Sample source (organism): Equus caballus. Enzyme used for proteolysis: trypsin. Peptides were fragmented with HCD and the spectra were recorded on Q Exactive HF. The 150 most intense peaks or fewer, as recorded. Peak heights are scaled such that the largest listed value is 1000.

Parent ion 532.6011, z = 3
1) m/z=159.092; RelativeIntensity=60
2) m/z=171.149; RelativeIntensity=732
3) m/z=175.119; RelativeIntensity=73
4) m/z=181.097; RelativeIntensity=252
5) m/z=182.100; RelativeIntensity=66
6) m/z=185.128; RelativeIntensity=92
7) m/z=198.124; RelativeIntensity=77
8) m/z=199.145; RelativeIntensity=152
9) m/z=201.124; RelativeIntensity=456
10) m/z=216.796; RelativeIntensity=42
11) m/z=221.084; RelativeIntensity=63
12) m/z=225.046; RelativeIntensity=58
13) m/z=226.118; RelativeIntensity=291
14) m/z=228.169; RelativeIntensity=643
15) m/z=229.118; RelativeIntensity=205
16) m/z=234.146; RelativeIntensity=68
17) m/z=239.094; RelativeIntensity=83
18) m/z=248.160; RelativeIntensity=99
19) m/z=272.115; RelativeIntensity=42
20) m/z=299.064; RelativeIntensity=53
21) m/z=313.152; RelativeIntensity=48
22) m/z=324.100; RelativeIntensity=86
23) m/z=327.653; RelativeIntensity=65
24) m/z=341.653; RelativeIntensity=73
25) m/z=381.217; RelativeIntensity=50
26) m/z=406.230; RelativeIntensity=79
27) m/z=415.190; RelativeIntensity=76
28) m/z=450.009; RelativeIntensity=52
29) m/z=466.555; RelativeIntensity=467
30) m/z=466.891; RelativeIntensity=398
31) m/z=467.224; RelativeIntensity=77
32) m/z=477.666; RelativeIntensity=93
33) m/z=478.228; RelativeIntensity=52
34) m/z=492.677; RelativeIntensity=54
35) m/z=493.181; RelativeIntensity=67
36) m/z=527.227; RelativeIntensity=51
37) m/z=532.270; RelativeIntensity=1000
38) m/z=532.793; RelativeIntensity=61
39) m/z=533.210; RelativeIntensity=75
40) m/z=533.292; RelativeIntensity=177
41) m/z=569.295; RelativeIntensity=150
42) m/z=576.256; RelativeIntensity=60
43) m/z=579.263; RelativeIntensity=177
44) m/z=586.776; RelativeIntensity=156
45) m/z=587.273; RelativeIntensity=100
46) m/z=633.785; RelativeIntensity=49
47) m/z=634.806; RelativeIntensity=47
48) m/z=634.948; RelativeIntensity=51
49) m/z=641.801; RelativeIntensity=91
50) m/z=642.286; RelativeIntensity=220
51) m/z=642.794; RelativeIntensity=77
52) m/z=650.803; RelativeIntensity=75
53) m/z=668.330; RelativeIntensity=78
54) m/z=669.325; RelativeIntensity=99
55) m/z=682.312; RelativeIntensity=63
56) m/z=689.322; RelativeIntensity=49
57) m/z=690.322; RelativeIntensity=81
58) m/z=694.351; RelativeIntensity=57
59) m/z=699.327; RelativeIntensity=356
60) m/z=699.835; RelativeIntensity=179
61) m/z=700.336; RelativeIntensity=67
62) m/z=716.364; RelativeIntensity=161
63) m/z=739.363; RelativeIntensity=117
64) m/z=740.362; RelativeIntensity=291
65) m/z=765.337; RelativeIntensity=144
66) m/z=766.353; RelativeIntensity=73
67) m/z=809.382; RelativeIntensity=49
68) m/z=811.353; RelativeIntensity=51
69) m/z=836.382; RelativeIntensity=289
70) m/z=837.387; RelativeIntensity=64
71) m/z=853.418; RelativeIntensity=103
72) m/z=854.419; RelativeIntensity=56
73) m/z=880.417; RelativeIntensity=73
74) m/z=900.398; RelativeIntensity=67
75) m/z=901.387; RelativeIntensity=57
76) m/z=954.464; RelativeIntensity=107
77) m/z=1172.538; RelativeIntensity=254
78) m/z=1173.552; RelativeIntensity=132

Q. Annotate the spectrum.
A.
* 248.160 = y2
* 406.230 = y4
* 569.295 = y5
* 716.364 = y6
* 853.418 = y7
* 954.464 = y8
* 1172.538 = y10
* 586.776 = y10^2
* 650.803 = y11^2
* 699.327 = y12^2
* 466.555 = y12^3
* 199.145 = b2
* 836.382 = y7-NH3
* 641.801 = y11-H2O^2
* 642.286 = y11-NH3^2
* 690.322 = y12-H2O^2
* 740.362 = y13-NH3^2
* 171.149 = a2
* 313.152 = PQS internal
* 466.891 = y12^3 iso1
* 467.224 = y12^3 iso2
* 587.273 = y10^2 iso1
* 642.794 = y11-NH3^2 iso1
* 699.835 = y12^2 iso1
* 700.336 = y12^2 iso2
* 837.387 = y7-NH3 iso1
* 854.419 = y7 iso1

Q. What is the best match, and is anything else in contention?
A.
1. VVPQSMTHFYSATK: 99%